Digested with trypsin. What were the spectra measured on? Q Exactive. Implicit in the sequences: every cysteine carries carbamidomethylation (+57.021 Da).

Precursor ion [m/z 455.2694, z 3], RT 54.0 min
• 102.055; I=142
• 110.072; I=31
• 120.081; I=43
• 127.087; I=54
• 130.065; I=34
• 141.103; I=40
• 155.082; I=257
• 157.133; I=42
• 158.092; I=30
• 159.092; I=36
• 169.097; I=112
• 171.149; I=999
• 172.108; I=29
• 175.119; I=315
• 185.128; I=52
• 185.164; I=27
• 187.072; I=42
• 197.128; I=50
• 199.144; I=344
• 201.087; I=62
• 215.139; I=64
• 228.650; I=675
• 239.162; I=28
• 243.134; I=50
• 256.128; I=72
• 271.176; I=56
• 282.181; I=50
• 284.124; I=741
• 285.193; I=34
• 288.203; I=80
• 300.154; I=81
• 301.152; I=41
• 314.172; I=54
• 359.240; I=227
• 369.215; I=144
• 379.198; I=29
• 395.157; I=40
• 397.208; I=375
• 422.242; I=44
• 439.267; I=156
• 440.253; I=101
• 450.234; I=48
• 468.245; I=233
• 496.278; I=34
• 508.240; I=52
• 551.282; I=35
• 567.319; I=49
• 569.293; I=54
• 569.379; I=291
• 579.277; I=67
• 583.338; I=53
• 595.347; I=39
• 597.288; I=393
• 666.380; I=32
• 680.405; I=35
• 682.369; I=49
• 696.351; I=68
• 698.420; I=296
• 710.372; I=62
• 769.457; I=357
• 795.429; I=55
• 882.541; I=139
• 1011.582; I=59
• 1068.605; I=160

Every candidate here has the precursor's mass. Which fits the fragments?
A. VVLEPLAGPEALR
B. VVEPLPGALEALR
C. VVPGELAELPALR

VVPGELAELPALR, candidate C. A count of matched b and y ions gives 5 for A, 5 for B and 16 for C.

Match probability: 99%
Assigned peaks: 102.06 is imm(E), 127.09 is PG-CO internal, 141.10 is PA-CO internal, 155.08 is PG internal, 157.13 is LA-CO internal, 158.09 is y1-NH3, 169.10 is PA internal, 171.15 is a2, 175.12 is y1, 185.13 is LA internal, 187.07 is GE internal, 197.13 is VP internal, 199.14 is b2, 201.09 is AE internal, 215.14 is EL-CO internal, 228.65 is y4(2+), 243.13 is EL internal, 271.18 is y2-NH3, 282.18 is LPA internal, 284.12 is PGE internal, 285.19 is y5(2+), 288.20 is y2, 300.15 is GEL internal, 314.17 is ELA internal, 359.24 is y3, 397.21 is PGEL internal, 439.27 is y4-NH3, 468.25 is PGELA internal, 569.38 is y5, 583.34 is y11(2+), 595.35 is b6, 597.29 is PGELAE internal, 666.38 is b7, 680.41 is y6-H2O, 698.42 is y6, 769.46 is y7, 795.43 is b8, 882.54 is y8, 1011.58 is y9, 1068.61 is y10